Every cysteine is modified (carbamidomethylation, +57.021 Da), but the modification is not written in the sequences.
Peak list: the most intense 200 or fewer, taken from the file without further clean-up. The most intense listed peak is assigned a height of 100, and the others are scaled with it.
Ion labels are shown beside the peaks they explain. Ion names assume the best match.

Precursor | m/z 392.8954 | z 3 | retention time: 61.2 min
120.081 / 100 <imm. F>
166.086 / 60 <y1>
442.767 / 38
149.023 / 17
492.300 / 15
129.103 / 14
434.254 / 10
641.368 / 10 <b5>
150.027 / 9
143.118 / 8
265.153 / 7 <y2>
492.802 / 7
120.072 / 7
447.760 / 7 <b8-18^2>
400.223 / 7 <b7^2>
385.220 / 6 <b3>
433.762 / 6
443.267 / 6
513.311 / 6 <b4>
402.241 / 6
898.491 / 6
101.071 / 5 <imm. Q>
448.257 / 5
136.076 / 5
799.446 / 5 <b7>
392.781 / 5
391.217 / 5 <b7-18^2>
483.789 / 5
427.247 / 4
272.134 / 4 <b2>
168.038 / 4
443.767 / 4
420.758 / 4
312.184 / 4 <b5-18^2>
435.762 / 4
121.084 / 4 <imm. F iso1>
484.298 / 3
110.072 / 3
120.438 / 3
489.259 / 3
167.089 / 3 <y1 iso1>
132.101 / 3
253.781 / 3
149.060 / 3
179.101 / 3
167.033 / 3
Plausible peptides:
  RDIKQTGIVF (99%)
Monoisotopic mass: 1175.6663 Da | Mass error: -1.6 ppm | Bond coverage: 7 of 9 | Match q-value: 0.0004 | Species: Homo sapiens | Observed mass: 1175.664 Da | Order not shown by the fragments: R1-D2, T6-G7

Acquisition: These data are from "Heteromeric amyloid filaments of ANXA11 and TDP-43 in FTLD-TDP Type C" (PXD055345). Source species: Homo sapiens. Sample details: material: prefrontal cortex, sarkosyl-insoluble filament extract; clinical group: FTLD-TDP type C; extract: sarkosyl-insoluble, chymotrypsin digest; fraction: 5. Cleaved with chymotrypsin. Fragment spectra were generated by HCD and measured on Q Exactive Plus.